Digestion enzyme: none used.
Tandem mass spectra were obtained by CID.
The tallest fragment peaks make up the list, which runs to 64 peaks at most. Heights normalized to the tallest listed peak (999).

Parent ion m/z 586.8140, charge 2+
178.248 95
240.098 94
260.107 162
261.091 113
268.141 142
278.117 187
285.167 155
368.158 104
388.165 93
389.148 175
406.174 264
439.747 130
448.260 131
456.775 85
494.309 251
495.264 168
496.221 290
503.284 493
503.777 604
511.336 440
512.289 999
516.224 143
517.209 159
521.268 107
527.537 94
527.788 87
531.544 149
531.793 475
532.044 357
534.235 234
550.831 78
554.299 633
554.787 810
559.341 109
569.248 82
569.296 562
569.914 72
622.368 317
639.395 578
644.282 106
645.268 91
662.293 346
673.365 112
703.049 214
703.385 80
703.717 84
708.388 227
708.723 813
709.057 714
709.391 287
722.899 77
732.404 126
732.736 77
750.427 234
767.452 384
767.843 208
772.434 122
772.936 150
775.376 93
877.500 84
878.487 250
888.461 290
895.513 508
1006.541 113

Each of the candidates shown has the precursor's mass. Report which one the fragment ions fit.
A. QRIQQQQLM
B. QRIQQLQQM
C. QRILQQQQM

Option: C; peptide: QRILQQQQM.

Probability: 99%
Matched peaks:
  260.107 y2-H2O
  261.091 y2-NH3
  268.141 b2-NH3
  278.117 y2
  285.167 b2
  388.165 y3-H2O
  389.148 y3-NH3
  406.174 y3
  439.747 b7-NH3++
  448.260 b7++
  494.309 b4-NH3
  503.284 b8-H2O++
  503.777 b8-NH3++
  511.336 b4
  512.289 b8++
  516.224 y4-H2O
  517.209 y4-NH3
  534.235 y4
  622.368 b5-NH3
  639.395 b5
  645.268 y5-NH3
  662.293 y5
  750.427 b6-NH3
  767.452 b6
  775.376 y6
  877.500 b7-H2O
  878.487 b7-NH3
  888.461 y7
  895.513 b7
  1006.541 b8-NH3